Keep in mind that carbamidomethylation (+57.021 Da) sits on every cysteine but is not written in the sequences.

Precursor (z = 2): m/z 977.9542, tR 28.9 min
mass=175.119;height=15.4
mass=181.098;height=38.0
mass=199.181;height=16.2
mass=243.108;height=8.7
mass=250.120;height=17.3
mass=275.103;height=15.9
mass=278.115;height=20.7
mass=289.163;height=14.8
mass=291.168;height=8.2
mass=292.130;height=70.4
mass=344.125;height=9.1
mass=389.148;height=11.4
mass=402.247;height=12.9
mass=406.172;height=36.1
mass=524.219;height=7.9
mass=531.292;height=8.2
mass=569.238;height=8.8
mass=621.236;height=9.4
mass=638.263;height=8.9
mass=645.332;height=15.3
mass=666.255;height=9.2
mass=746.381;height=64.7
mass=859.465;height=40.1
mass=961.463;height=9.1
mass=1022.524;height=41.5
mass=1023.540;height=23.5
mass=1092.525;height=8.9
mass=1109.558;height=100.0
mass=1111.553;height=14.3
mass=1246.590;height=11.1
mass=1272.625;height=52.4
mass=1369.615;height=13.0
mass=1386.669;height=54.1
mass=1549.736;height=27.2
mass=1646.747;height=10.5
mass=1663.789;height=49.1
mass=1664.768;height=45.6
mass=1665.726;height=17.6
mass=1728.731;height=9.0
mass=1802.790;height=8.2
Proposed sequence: YQNYNYSYITNEINR (confidence 0.99)
PTMs: none
Chemical formula: C87H123N23O29
Theoretical neutral mass: 1953.8857 Da
Error: +4.2 ppm
Share of listed intensity explained: 74%
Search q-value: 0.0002
Stretches of unproven order: Y1-Q2
Fragment assignments:
mass=175.119;height=15.4 <y1>
mass=181.098;height=38.0 <unknown>
mass=199.181;height=16.2 <unknown>
mass=243.108;height=8.7 <int QN>
mass=250.120;height=17.3 <int NY-CO>
mass=275.103;height=15.9 <b2-NH3>
mass=278.115;height=20.7 <int NY>
mass=289.163;height=14.8 <y2>
mass=291.168;height=8.2 <unknown>
mass=292.130;height=70.4 <b2>
mass=344.125;height=9.1 <unknown>
mass=389.148;height=11.4 <b3-NH3>
mass=402.247;height=12.9 <y3>
mass=406.172;height=36.1 <b3>
mass=524.219;height=7.9 <unknown>
mass=531.292;height=8.2 <y4>
mass=569.238;height=8.8 <b4>
mass=621.236;height=9.4 <unknown>
mass=638.263;height=8.9 <unknown>
mass=645.332;height=15.3 <y5>
mass=666.255;height=9.2 <b5-NH3>
mass=746.381;height=64.7 <y6>
mass=859.465;height=40.1 <y7>
mass=961.463;height=9.1 <unknown>
mass=1022.524;height=41.5 <y8>
mass=1023.540;height=23.5 <unknown>
mass=1092.525;height=8.9 <y9-NH3>
mass=1109.558;height=100.0 <y9>
mass=1111.553;height=14.3 <unknown>
mass=1246.590;height=11.1 <unknown>
mass=1272.625;height=52.4 <y10>
mass=1369.615;height=13.0 <unknown>
mass=1386.669;height=54.1 <y11>
mass=1549.736;height=27.2 <y12>
mass=1646.747;height=10.5 <y13-NH3>
mass=1663.789;height=49.1 <y13>
mass=1664.768;height=45.6 <unknown>
mass=1665.726;height=17.6 <unknown>
mass=1728.731;height=9.0 <unknown>
mass=1802.790;height=8.2 <unknown>

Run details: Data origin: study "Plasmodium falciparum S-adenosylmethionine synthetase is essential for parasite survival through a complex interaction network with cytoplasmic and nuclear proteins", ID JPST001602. Recorded for this sample: organism: Plasmodium falciparum; strain: NF54; extract: streptavidin pull-down of biotinylated proteins; method: nanoLC-MS/MS Orbitrap Exploris 480 DDA positive mode. Proteolytic enzyme: trypsin. Precursors were fragmented using HCD.